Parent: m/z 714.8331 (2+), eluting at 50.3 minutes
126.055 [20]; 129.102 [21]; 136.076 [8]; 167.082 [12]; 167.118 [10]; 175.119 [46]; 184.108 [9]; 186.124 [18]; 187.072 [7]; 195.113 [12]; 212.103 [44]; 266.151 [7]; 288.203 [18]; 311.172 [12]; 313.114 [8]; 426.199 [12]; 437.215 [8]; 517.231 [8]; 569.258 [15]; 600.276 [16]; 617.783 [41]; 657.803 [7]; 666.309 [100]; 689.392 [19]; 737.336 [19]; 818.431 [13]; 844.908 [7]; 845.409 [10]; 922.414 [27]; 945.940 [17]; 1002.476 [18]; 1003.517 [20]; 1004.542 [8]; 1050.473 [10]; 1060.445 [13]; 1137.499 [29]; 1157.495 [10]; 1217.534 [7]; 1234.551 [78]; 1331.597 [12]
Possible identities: {"PPPSQGQHYFDR": 0.99}
Chemical formula: C64H89N19O19; Calculated monoisotopic mass: 1427.6582 Da; Bond coverage: 9 of 11; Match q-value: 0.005; From protein: Beta-adducin (Add2, Q9QYB8); Position in protein: 12-23; Observed mass: 1427.652 Da; Termini: one end was not made by the enzyme
Interpreted peaks: 175.119 y1; 437.215 y3; 600.276 y4; 737.336 y5; 922.414 y7; 1050.473 y8; 1137.499 y9; 569.258 y9^2+; 1234.551 y10; 617.783 y10^2+; 1331.597 y11; 666.309 y11^2+; 195.113 b2; 517.231 y8-17^2+; 1217.534 y10-17; 657.803 y11-17^2+; 167.118 a2; 136.076 Imm-Y

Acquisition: Origin (species): Mus musculus. Experimental condition: strain: C57; material: sensorimotor cortex homogenate; treatment: monomeric alpha-synuclein (control); time: 3 months post-injection; extract: phosphopeptide enrichment (PolyMAC). Peptides were produced with trypsin as the protease. Instrument: Orbitrap Fusion Lumos, HCD.